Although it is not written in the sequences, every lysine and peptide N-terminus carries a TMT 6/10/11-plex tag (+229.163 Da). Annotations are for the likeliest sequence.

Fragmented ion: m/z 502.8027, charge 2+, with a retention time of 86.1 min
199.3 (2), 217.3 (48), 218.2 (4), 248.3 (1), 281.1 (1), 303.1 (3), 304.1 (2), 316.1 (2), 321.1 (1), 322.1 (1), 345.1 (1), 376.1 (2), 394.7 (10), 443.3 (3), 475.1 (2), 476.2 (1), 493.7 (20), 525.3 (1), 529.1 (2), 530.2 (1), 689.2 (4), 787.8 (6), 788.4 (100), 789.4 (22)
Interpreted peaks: 217.3 -> y2, 689.2 -> b4, 788.4 -> b5, 493.7 -> p-18^2, 789.4 -> b5 isotope
ID: FVNVVPT (confidence 95%)
Mods: only the fixed ones; Elemental formula: C45[13C]4H78N9[15N]O12; Monoisotopic mass: 1003.5905 Da; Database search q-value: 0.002; Source protein: Ubiquitin-like FUBI-ribosomal protein eS30 fusion protein (FAU, P62861); Protein's organism: Homo sapiens; Cleavage: one end was not made by the enzyme

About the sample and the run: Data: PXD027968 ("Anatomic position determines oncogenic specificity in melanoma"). Sample source (organism): Homo sapiens. Conditions of this sample: strain: WM3918; material: melanoma cells; genotype: CRKL overexpression; extract: anti-V5 immunoprecipitation; multiplexed groups: V5-tagged CRKL bait (6 replicates) and untagged CRKL control (5 replicates). Proteolysis: trypsin. Fragmentation by CID; spectra measured on Orbitrap Fusion Lumos. Fragment m/z values are accurate only to about 0.5.